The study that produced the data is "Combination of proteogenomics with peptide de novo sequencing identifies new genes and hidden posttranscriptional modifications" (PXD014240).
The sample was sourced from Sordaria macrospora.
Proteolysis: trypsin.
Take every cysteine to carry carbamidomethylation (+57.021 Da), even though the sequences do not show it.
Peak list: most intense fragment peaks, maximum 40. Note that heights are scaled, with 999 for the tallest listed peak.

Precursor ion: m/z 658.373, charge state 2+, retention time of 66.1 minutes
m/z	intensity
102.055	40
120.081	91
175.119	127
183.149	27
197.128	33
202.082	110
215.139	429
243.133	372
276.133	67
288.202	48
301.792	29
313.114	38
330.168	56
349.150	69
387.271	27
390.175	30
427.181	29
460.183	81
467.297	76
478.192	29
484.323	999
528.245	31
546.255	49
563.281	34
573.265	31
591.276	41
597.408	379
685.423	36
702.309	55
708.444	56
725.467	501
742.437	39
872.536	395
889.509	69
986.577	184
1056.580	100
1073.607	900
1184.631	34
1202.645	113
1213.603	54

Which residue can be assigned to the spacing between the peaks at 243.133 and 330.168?
The residue matching the gap of 87.035 is serine (S), residue mass 87.032.

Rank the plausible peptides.
IESNFQIPVLR
Certainty: 0.99

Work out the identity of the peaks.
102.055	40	imm. E
120.081	91	imm. F
175.119	127	y1+
183.149	27	n/a
197.128	33	internal PV
202.082	110	internal SN
215.139	429	a2+
243.133	372	b2+
276.133	67	internal FQ
288.202	48	y2+
301.792	29	n/a
313.114	38	n/a
330.168	56	b3+
349.150	69	internal SNF
387.271	27	y3+
390.175	30	internal NFQ
427.181	29	b4-NH3+
460.183	81	n/a
467.297	76	y4-NH3+
478.192	29	internal ESNF
484.323	999	y4+
528.245	31	n/a
546.255	49	n/a
563.281	34	a5+
573.265	31	b5-H2O+
591.276	41	b5+
597.408	379	y5+
685.423	36	n/a
702.309	55	b6-NH3+
708.444	56	y6-NH3+
725.467	501	y6+
742.437	39	n/a
872.536	395	y7+
889.509	69	n/a
986.577	184	y8+
1056.580	100	y9-NH3+
1073.607	900	y9+
1184.631	34	y10-H2O+
1202.645	113	y10+
1213.603	54	n/a

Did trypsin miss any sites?
The peptide contains none.

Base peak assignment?
The ion observed at m/z 484.323 is y4+. It represents the last 4 residues (PVLR), charge 1+.